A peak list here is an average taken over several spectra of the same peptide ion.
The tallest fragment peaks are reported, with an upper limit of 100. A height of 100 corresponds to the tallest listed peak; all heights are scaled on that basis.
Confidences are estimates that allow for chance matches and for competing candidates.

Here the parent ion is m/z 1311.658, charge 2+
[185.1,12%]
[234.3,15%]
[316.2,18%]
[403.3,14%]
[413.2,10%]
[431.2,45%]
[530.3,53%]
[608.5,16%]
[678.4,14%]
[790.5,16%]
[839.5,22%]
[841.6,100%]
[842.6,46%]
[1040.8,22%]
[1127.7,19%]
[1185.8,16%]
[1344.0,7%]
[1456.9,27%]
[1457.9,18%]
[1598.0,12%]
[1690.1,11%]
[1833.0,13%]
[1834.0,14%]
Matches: {"DSDLVFITAGM[+15.9949]GGGTGSGAAPVVAQISK": "very likely"}
Modifications: oxidation on M11
Peak assignments:
234.3: y2
841.6: y8
1040.8: y11
1127.7: y12
1456.9: y17
1833.0: y21
431.2: b4
530.3: b5
790.5: b7
185.1: b2-H2O
413.2: b4-H2O
403.3: a4
842.6: y8 iso1
1457.9: y17 iso1
1834.0: y21 iso1

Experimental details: The sample is from Zea mays. Tandem mass spectra were obtained by HCD. The fragment scans are low resolution (about ±0.5 m/z).